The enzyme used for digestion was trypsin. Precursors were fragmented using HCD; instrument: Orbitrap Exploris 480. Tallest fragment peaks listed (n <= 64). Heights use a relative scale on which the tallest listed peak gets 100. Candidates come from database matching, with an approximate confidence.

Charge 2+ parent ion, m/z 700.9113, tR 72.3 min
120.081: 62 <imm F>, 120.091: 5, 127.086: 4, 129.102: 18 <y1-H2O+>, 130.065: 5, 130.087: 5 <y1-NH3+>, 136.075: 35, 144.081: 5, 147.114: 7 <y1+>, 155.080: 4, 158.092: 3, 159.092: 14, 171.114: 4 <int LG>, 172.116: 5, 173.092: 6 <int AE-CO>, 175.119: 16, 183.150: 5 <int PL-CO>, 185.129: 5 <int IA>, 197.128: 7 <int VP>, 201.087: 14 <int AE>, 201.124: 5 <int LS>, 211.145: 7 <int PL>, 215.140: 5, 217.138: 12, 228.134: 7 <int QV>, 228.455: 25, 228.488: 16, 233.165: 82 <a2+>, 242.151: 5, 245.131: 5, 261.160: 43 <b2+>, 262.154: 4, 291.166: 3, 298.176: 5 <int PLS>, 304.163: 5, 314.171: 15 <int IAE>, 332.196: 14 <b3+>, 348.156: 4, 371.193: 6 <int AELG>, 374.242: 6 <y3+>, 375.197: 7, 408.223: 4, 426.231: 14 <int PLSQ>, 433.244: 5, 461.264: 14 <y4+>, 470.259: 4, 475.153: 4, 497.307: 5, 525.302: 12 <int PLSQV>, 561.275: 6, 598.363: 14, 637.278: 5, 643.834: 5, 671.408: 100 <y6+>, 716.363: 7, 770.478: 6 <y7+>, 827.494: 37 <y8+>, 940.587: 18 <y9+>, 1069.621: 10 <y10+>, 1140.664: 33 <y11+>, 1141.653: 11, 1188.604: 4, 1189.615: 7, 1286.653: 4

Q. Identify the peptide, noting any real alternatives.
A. FIAELGVPLSQVK (firm, 99%)

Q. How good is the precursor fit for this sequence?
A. +0.4 ppm, based on a calculated m/z of 700.9110.

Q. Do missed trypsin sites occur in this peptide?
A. None.